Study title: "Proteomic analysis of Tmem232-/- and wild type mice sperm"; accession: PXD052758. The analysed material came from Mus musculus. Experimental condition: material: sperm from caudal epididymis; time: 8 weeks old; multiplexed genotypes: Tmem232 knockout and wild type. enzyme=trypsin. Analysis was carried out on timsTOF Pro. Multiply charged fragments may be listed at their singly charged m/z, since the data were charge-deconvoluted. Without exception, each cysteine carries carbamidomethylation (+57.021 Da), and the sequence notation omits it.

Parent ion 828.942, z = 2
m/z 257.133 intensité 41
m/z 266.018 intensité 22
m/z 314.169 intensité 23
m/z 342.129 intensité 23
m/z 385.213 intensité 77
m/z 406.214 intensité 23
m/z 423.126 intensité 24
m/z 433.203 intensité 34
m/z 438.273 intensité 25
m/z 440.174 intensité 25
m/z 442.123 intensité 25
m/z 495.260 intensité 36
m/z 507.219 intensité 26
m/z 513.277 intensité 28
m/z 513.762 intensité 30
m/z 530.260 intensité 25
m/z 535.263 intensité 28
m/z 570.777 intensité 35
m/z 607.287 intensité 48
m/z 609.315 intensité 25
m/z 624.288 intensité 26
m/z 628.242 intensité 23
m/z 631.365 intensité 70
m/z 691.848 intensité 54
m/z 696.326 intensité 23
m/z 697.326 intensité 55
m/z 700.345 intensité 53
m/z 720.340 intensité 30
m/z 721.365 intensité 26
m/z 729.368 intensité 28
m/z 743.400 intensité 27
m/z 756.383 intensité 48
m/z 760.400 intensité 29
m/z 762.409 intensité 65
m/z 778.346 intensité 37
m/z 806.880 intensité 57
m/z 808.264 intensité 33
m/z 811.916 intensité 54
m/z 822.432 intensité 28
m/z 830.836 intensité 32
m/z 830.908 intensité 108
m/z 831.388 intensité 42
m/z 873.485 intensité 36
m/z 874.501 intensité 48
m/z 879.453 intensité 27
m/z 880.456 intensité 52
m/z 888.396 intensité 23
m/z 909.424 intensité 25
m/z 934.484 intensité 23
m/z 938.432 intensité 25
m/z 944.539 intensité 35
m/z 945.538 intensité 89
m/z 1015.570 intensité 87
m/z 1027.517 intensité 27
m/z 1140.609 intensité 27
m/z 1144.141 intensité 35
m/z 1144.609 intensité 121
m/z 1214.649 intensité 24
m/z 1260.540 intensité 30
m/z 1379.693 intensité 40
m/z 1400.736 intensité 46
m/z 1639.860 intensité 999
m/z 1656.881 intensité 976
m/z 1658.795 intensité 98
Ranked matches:
#1 QKQQEAALELEELK, 99%
Explained intensity: 38% | From protein: Caldesmon 1 (Cald1, E9QA15) | Observed mass: 1655.869 Da | Order not shown by the fragments: Q1-K2, L10-K14
Peaks accounted for:
| m/z | ion |
|---|---|
| 385.213 | b3 |
| 495.260 | b4-H2O |
| 513.277 | b4 |
| 513.762 | b9++ |
| 631.365 | y5 |
| 696.326 | b6-NH3 |
| 760.400 | y6 |
| 873.485 | y7 |
| 879.453 | b8-H2O |
| 880.456 | b8-NH3 |
| 944.539 | y8 |
| 1015.570 | y9 |
| 1144.609 | y10 |
| 1379.693 | b12-H2O |
| 1400.736 | y12 |
| 1656.881 | prec |